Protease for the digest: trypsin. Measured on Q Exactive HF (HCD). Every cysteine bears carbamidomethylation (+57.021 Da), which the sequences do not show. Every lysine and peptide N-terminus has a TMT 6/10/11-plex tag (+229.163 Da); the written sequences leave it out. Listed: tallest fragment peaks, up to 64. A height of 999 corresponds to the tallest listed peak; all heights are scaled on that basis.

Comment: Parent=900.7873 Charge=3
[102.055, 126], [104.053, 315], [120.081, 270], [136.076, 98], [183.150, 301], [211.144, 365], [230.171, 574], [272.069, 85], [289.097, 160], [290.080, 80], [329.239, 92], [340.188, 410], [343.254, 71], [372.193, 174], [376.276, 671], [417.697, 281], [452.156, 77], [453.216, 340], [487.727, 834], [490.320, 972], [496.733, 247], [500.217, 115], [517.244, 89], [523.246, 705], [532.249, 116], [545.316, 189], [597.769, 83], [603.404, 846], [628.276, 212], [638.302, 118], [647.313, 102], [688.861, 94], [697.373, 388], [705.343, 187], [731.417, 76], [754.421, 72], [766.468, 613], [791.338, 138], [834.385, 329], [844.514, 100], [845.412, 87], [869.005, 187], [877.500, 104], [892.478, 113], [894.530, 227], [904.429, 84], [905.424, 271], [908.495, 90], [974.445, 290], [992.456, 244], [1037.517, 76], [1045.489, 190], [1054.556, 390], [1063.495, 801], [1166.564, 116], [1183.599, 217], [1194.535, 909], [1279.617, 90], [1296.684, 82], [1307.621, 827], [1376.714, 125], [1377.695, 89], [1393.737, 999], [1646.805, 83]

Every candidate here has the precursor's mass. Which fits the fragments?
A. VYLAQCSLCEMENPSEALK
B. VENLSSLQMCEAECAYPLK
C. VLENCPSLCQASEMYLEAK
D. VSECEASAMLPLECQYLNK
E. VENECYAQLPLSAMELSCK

VSECEASAMLPLECQYLNK, labeled D.

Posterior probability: 0.99
Labelled peaks: 102.055 = immonium E | 104.053 = immonium M | 136.076 = immonium Y | 183.150 = internal LP-CO | 211.144 = internal LP | 230.171 = whole tag | 272.069 = internal EC-H2O | 289.097 = internal CQ | 290.080 = internal EC | 329.239 = b1+ | 340.188 = internal PLE | 376.276 = y1+ | 490.320 = y2+ | 500.217 = internal PLEC | 545.316 = b3+ | 603.404 = y3+ | 628.276 = internal PLECQ | 688.861 = y9-NH3++ | 697.373 = y9++ | 705.343 = b4+ | 766.468 = y4+ | 791.338 = internal PLECQY | 834.385 = b5+ | 877.500 = y5-NH3+ | 894.530 = y5+ | 905.424 = b6+ | 974.445 = b7-H2O+ | 992.456 = b7+ | 1045.489 = b8-H2O+ | 1054.556 = y6+ | 1063.495 = b8+ | 1166.564 = y7-NH3+ | 1183.599 = y7+ | 1194.535 = b9+ | 1279.617 = a10+ | 1296.684 = y8+ | 1307.621 = b10+ | 1376.714 = y9-NH3+ | 1393.737 = y9+ | 1646.805 = b13+